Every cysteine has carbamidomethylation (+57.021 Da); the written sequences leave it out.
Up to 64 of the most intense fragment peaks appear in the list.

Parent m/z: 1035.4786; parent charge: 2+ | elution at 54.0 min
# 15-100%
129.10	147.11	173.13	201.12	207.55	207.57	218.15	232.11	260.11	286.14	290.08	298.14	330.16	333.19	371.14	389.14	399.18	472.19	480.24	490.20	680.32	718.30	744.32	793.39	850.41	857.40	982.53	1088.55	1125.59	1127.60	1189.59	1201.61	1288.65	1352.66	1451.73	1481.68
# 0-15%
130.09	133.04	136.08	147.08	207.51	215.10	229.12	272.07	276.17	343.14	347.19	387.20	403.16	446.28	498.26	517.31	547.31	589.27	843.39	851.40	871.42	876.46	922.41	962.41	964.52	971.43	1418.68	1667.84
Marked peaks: 147.11 y1, 333.19 y2, 446.28 y3, 517.31 y4, 793.39 y6, 850.41 y7, 1189.59 y10, 1352.66 y11, 1481.68 y12, 201.12 b2, 330.16 b3, 490.20 b4, 589.27 b5, 718.30 b6, 129.10 y1-18, 130.09 y1-17, 1125.59 y10-64, 1288.65 y11-64, 472.19 b4-18, 173.13 a2, 403.16 int LEC, 133.04 immonium C(cam), 136.08 immonium Y
Candidate sequences:
- SLECVEYPELGM[Oxidation]EAIWK - very strong, 99%
PTMs: oxidation on M12
Theoretical neutral mass: 2068.9486 Da
Error: -2.9 ppm
Bonds covered: 12 of 16
Stretches of unproven order: S1-L2, P8-L10, M12-E13

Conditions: Proteins were subjected to digestion with trypsin. Instrument: Q Exactive (fragmentation by HCD).